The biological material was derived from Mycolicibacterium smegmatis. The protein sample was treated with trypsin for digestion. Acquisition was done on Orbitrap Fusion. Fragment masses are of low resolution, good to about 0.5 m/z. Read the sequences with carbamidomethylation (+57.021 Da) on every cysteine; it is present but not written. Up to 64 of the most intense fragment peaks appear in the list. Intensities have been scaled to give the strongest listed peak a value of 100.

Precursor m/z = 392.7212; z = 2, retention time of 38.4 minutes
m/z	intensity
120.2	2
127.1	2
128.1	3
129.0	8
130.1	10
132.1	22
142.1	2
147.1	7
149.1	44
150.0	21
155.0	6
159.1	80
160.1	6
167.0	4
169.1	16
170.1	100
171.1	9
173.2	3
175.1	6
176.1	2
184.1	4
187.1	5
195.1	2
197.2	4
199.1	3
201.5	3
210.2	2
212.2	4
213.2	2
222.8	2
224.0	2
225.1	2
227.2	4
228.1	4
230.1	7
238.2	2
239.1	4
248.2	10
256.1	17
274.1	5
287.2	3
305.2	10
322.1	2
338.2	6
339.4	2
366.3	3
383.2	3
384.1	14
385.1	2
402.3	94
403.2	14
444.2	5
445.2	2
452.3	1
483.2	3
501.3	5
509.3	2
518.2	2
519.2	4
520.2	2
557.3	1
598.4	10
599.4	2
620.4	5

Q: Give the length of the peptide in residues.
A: The peptide has 7 residues.

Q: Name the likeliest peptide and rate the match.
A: {"WPVPGTK": "very high"}

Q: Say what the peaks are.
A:
- 147.1: y1 +K
- 248.2: y2 +T
- 305.2: y3 +G
- 402.3: y4 +P
- 501.3: y5 +V
- 598.4: y6 +P
- 383.2: b3 +WPV
- 129.0: y1-H2O
- 130.1: y1-NH3
- 287.2: y3-H2O
- 519.2: b5-H2O
- 620.4: b6-H2O
- 256.1: a2
- 509.3: a5
- 403.2: y4+i
- 599.4: y6+i